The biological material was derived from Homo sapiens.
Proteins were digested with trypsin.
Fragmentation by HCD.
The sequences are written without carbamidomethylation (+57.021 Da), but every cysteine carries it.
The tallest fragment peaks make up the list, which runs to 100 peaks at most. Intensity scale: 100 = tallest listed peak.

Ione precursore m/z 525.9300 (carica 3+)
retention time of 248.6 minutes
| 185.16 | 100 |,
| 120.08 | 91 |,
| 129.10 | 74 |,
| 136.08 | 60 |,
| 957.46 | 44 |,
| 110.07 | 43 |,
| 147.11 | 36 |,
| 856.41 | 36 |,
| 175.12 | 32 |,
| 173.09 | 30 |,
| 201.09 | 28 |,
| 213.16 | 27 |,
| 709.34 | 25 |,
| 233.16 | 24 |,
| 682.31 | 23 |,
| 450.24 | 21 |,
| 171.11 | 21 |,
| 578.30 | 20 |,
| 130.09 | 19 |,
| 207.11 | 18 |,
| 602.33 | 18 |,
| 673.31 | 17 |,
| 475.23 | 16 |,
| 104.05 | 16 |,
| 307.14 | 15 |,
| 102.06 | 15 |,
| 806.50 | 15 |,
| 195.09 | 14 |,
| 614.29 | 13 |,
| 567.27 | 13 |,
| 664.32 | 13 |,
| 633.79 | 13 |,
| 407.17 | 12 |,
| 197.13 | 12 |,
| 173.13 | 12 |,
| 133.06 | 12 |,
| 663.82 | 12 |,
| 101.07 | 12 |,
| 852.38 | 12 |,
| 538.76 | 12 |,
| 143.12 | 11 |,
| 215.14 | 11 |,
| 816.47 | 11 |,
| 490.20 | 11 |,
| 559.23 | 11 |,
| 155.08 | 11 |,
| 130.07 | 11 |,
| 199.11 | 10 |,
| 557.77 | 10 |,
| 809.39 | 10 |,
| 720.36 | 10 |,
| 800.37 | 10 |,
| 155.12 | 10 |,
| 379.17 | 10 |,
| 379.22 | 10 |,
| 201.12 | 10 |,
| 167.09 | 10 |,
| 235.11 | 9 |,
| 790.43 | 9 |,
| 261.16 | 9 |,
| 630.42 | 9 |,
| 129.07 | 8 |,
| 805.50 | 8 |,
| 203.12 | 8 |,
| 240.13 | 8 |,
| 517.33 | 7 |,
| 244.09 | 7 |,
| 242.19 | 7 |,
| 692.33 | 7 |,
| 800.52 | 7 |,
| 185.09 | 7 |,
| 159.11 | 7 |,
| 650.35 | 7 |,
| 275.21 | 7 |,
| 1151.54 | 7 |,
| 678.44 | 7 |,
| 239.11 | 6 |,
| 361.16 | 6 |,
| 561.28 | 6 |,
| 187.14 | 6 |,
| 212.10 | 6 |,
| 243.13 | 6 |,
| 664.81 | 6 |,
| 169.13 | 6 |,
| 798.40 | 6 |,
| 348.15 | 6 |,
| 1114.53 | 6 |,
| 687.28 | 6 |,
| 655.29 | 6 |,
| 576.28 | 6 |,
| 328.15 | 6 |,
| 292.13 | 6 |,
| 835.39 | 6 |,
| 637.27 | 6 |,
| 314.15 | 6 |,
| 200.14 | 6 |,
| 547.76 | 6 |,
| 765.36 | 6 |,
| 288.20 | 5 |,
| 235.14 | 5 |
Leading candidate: IVPDGHTFMQAGFR
Est. probability: 0.99
Mods: none
Calculated monoisotopic mass: 1574.7664 Da
Mass error: +1.1 ppm
Share of listed intensity explained: 39%
From protein: Anthrax toxin receptor-like (ANTXRL, A6NF34)
Protein positions: 144-157
Organism: Homo sapiens
Observed mass: 1574.768 Da
Stretches of unproven order: I1-V2, A11-F13
Matched peaks: 101.07 [imm. Q], 104.05 [imm. M], 110.07 [imm. H], 120.08 [imm. F], 175.12 [y1], 185.16 [a2], 213.16 [b2], 407.17 [int(PDGH)], 450.24 [y4], 538.76 [y9-H2O^2+], 547.76 [y9^2+], 561.28 [y5-NH3], 567.27 [y10-H2O^2+], 576.28 [y10^2+], 578.30 [y5], 633.79 [y11^2+], 673.31 [y12-H2O^2+], 682.31 [y12^2+], 709.34 [y6], 856.41 [y7], 957.46 [y8], 1151.54 [y10]